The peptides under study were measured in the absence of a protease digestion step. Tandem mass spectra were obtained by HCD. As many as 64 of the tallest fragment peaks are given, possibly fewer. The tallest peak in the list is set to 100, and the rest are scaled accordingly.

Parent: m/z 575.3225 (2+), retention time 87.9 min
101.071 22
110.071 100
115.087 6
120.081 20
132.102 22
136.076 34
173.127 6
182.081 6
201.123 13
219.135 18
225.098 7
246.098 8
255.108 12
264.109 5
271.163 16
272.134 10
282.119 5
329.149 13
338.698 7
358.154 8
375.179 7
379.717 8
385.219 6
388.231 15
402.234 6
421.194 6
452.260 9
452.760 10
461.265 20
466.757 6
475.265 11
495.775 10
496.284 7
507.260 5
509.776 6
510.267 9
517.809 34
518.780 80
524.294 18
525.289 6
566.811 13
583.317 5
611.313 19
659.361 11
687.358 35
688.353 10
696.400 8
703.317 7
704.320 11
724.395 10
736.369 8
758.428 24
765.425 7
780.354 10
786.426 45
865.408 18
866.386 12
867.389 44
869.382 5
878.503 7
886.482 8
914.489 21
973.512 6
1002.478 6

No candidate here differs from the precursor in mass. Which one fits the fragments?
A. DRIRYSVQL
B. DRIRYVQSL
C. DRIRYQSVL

(B)
Ion matches (b and y): 8 for A, 10 for B and 8 for C.

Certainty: confident
Marked peaks:
101.071 imm Q
132.102 y1+
136.076 imm Y
201.123 y2-H2O+
219.135 y2+
255.108 b2-NH3+
271.163 b4++
272.134 b2+
385.219 b3+
402.234 b6++
509.776 b8++
517.809 y8++
524.294 b4-NH3+
566.811 precursor-NH3++
687.358 b5-NH3+
765.425 y6+
786.426 b6-NH3+
878.503 y7+
914.489 b7-NH3+